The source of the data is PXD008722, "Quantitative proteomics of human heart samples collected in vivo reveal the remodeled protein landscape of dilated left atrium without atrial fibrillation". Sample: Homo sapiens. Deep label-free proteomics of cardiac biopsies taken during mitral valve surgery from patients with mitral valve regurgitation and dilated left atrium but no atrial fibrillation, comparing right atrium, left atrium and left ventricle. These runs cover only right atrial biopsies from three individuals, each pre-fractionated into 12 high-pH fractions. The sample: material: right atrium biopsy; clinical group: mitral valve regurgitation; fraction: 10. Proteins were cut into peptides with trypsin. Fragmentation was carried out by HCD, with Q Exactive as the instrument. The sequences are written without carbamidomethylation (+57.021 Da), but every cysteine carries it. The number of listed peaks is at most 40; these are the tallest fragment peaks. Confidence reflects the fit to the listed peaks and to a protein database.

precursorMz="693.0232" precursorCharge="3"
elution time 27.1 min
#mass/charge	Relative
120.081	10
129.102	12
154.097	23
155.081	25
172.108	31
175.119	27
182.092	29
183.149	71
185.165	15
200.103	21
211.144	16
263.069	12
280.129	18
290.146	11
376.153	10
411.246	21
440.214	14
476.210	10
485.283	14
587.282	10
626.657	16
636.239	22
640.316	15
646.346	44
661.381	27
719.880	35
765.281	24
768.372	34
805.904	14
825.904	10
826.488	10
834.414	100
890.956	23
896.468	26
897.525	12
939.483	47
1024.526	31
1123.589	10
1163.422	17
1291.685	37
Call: QAPIGGDFPAVQKQNDVHR
Chance of being right: 99%
Other candidates: none found
Chemical formula: C90H141N29O28
Explained intensity: 74%
Source protein: Dystrophin (DMD, P11532)
Residues: 2831-2849
Neutral mass: 2076.048 Da
Order not shown by the fragments: Q1-A2, G6-D7, P9-A10, N15-D16, V17-H18
Fragment matches: y(15)++ = 834.414 | internal PI-CO = 183.149 | y(17)++ = 939.483 | y(11)++ = 646.346 | y(11) = 1291.685 | y(12)++ = 719.880 | y(6) = 768.372 | a(2) = 172.108 | y(8) = 1024.526 | b(2)-H2O = 182.092 | y(1) = 175.119 | y(7) = 896.468 | y(16)++ = 890.956 | y(3) = 411.246 | b(2) = 200.103 | b(3)-NH3 = 280.129 | y(17)+++ = 626.657 | internal PI = 211.144 | y(5) = 640.316 | y(14)++ = 805.904 | internal PIGGD = 440.214 | imm. F = 120.081 | y(9) = 1123.589 | internal PIGGDF = 587.282 | y(15)-NH3++ = 825.904